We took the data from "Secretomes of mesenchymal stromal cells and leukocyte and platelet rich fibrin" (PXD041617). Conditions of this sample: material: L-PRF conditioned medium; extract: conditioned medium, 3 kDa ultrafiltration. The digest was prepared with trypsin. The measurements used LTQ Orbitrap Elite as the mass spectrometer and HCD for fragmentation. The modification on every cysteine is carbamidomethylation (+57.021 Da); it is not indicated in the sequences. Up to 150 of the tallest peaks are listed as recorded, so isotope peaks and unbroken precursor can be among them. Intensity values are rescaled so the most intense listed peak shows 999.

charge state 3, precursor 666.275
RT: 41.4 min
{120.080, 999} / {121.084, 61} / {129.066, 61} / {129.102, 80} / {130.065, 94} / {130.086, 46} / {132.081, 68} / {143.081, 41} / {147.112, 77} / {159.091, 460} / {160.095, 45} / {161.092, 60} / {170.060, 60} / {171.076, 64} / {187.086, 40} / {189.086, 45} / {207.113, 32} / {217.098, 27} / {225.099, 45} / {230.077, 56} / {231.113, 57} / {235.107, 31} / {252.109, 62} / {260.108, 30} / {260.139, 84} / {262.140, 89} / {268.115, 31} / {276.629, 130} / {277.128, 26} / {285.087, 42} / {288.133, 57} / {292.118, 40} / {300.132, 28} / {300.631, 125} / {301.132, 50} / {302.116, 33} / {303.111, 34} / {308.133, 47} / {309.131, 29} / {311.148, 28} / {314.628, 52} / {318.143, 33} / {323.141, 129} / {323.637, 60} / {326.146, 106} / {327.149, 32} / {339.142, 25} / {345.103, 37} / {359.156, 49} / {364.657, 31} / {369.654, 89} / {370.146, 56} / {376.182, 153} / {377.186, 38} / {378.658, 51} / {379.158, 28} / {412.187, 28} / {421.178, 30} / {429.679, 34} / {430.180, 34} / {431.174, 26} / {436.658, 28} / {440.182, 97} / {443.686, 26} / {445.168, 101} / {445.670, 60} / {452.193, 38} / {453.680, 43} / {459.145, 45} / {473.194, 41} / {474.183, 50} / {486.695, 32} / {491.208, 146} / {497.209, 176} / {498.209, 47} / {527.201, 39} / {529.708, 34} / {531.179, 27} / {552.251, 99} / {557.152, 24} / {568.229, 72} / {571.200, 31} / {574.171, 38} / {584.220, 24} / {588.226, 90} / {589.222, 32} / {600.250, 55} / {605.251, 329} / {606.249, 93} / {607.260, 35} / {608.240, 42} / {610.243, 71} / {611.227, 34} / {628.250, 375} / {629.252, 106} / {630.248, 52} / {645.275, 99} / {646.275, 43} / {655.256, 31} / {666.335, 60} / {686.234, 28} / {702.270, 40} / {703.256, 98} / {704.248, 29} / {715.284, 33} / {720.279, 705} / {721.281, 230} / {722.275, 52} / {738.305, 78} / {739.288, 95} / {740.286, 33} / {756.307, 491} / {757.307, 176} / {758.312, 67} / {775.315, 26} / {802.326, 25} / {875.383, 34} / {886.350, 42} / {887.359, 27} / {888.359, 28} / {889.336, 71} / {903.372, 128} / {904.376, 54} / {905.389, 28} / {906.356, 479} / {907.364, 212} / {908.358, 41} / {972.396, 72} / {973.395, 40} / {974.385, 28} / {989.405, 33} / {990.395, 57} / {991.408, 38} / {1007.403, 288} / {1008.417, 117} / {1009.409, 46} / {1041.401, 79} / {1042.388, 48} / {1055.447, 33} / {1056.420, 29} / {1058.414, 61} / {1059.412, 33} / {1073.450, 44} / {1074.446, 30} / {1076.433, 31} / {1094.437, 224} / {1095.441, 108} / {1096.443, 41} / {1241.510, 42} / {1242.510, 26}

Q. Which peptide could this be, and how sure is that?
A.
- TSHNGMQFSTWDNDNDK (prob. 99%)

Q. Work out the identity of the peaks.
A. immonium F 120.080, immonium F isotope 121.084, y1-H2O+ 129.102, y1-NH3+ 130.086, y1+ 147.112, immonium W 159.091, immonium W isotope 160.095, a2+ 161.092, b2-H2O+ 171.076, b2+ 189.086, internal FS-CO 207.113, internal FS-H2O 217.098, internal SH 225.099, internal DN 230.077, internal FS 235.107, internal HN 252.109, internal MQ 260.108, internal TW-CO 260.139, y2+ 262.140, internal TW 288.133, internal NGM 303.111, b3-H2O+ 308.133, internal HNG 309.131, b6++ 314.628, b3+ 326.146, b3+ isotope 327.149, internal SHN 339.142, internal DND 345.103, y3-NH3+ 359.156, b7-H2O++ 369.654, b7-NH3++ 370.146, y3+ 376.182, y3+ isotope 377.186, b7++ 378.658, b7++ isotope 379.158, b4+ 440.182, y7-NH3++ 445.168, y7-NH3++ isotope 445.670, b8++ 452.193, y7++ 453.680, internal DNDN 459.145, y4-H2O+ 473.194, y4-NH3+ 474.183, y4+ 491.208, b5+ 497.209, b5+ isotope 498.209, internal WDND 531.179, y5-NH3+ 588.226, a6+ 600.250, y5+ 605.251, y5+ isotope 606.249, b6-H2O+ 610.243, b6-NH3+ 611.227, b6+ 628.250, b6+ isotope 629.252, y6-H2O+ 702.270, y6-NH3+ 703.256, y6+ 720.279, y6+ isotope 721.281, b7-NH3+ 739.288, b7-NH3+ isotope 740.286, b7+ 756.307, b7+ isotope 757.307, b7+ 2nd isotope 758.312, a8+ 875.383, b8-NH3+ 886.350, b8-NH3+ isotope 887.359, b8-NH3+ 2nd isotope 888.359, y7-NH3+ 889.336, b8+ 903.372, b8+ isotope 904.376, y7+ 906.356, y7+ isotope 907.364, b9-H2O+ 972.396, b9-H2O+ isotope 973.395, y8+ 1007.403, b10-H2O+ 1073.450, b10-H2O+ isotope 1074.446, y9-H2O+ 1076.433, y9+ 1094.437, y9+ isotope 1095.441, y9+ 2nd isotope 1096.443, y10+ 1241.510, y10+ isotope 1242.510

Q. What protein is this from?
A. Fibrinogen gamma chain (FGG, P02679), residues 331 to 347.

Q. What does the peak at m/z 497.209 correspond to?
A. At m/z 497.209: b5+, corresponding to the first 5 residues (TSHNG), charge 1+.

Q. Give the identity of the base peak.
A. m/z 120.080 is assigned as immonium F, that is, the immonium ion of phenylalanine.

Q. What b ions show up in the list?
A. b2, b3, b4, b5, b6, b7 and b8.